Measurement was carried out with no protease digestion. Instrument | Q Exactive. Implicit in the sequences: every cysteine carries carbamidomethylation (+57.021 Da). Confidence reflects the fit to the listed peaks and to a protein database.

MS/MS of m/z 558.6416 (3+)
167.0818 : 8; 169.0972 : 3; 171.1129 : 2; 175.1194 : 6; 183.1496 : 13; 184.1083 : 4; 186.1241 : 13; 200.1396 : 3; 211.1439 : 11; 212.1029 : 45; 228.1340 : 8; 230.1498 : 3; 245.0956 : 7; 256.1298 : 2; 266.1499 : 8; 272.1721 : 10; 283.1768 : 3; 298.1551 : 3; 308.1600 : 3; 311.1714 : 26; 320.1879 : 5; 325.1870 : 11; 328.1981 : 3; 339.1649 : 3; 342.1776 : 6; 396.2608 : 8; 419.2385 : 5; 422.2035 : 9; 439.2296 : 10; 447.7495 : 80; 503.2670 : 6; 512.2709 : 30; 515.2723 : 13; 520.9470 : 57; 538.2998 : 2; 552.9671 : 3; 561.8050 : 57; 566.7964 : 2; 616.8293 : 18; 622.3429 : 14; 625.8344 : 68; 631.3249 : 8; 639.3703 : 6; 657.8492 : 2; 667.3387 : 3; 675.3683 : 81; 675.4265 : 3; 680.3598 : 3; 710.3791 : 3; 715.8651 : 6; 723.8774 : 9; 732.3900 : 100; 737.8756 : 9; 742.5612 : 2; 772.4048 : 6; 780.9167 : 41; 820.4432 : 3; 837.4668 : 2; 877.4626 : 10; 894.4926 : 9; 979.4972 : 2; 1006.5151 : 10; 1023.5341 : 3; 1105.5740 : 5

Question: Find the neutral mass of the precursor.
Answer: The expression (m/z − 1.00728) × 3 evaluates to 1672.903 Da.

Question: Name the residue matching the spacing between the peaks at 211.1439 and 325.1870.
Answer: Difference 114.0431, in line with asparagine (N) (residue mass 114.0429).

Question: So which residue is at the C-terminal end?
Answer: Arginine, written R.

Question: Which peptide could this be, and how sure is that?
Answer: LPNVQVEGPTPNRPR
Assignment confidence: very high, 99%
Other possibilities: none found

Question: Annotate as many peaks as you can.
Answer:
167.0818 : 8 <none>; 169.0972 : 3 <none>; 171.1129 : 2 <none>; 175.1194 : 6 <y1>; 183.1496 : 13 <a2>; 184.1083 : 4 <PN-28 internal>; 186.1241 : 13 <none>; 200.1396 : 3 <VQ-28 internal>; 211.1439 : 11 <b2>; 212.1029 : 45 <PN internal>; 228.1340 : 8 <VQ internal>; 230.1498 : 3 <none>; 245.0956 : 7 <none>; 256.1298 : 2 <GPT internal>; 266.1499 : 8 <none>; 272.1721 : 10 <y2>; 283.1768 : 3 <none>; 298.1551 : 3 <none>; 308.1600 : 3 <b3-17>; 311.1714 : 26 <PNV internal>; 320.1879 : 5 <y5^2>; 325.1870 : 11 <b3>; 328.1981 : 3 <none>; 339.1649 : 3 <none>; 342.1776 : 6 <NVQ internal>; 396.2608 : 8 <none>; 419.2385 : 5 <y7^2>; 422.2035 : 9 <none>; 439.2296 : 10 <PNVQ internal>; 447.7495 : 80 <y8^2>; 503.2670 : 6 <y9-18^2>; 512.2709 : 30 <y9^2>; 515.2723 : 13 <none>; 520.9470 : 57 <y14^3>; 538.2998 : 2 <PNVQV internal>; 552.9671 : 3 <parent-17^3>; 561.8050 : 57 <y10^2>; 566.7964 : 2 <none>; 616.8293 : 18 <y11-18^2>; 622.3429 : 14 <y5-17>; 625.8344 : 68 <y11^2>; 631.3249 : 8 <none>; 639.3703 : 6 <y5>; 657.8492 : 2 <none>; 667.3387 : 3 <PNVQVE internal>; 675.3683 : 81 <y12^2>; 675.4265 : 3 <none>; 680.3598 : 3 <none>; 710.3791 : 3 <none>; 715.8651 : 6 <none>; 723.8774 : 9 <y13-17^2>; 732.3900 : 100 <y13^2>; 737.8756 : 9 <none>; 742.5612 : 2 <none>; 772.4048 : 6 <y14-17^2>; 780.9167 : 41 <y14^2>; 820.4432 : 3 <y7-17>; 837.4668 : 2 <y7>; 877.4626 : 10 <y8-17>; 894.4926 : 9 <y8>; 979.4972 : 2 <none>; 1006.5151 : 10 <y9-17>; 1023.5341 : 3 <y9>; 1105.5740 : 5 <y10-17>